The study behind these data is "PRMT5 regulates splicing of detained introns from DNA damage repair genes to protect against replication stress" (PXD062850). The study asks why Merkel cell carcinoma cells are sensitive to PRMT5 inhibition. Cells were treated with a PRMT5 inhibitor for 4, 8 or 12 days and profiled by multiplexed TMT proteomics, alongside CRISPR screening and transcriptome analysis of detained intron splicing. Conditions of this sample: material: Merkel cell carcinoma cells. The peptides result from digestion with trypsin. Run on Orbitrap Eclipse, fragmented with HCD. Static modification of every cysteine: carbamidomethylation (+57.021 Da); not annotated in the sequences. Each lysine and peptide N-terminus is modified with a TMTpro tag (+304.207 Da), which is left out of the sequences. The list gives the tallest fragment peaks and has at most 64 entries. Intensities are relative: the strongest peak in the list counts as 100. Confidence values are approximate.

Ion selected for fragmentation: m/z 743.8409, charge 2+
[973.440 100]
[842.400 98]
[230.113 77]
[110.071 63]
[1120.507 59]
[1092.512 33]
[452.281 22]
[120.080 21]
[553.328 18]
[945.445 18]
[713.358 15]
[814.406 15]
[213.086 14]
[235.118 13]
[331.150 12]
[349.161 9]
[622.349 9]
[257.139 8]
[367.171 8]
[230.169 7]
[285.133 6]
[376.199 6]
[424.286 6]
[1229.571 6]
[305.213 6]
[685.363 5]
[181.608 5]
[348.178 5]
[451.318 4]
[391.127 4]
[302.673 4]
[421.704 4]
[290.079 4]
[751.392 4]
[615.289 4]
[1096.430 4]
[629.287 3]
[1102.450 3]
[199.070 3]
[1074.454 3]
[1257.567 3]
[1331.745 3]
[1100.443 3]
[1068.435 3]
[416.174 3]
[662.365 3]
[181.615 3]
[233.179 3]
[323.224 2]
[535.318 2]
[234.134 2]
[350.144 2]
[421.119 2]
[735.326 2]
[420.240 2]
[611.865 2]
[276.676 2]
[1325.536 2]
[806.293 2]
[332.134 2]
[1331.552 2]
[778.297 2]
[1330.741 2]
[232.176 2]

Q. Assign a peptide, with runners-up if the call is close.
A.
1. FTCEMFHPN (secure, 99%)

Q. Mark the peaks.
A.
110.071,Imm-H
120.080,Imm-F
213.086,y2-NH3
230.113,y2
235.118,HP internal
257.139,FH-CO internal
285.133,FH internal
290.079,CE internal
305.213,cleaved tag
349.161,y3-H2O
350.144,y3-NH3
367.171,y3
391.127,TCE internal
416.174,MFH internal
421.119,CEM internal
424.286,a1
452.281,b1
535.318,b2-H2O
553.328,b2
629.287,b7(2+)
685.363,a3
713.358,b3
735.326,parent-NH3(2+)
814.406,a4
842.400,b4
945.445,a5
973.440,b5
1092.512,a6
1120.507,b6
1229.571,a7
1257.567,b7

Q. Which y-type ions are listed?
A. y2 and y3.

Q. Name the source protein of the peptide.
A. Ubiquitin-conjugating enzyme E2 G2 (UBE2G2, P60604), residues 73 to 81.

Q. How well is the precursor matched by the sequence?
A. From the calculated m/z, 743.8425, an error of -2.2 ppm follows.

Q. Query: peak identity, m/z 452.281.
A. The signal at m/z 452.281 is annotated b1: the first residue (F), charge 1+.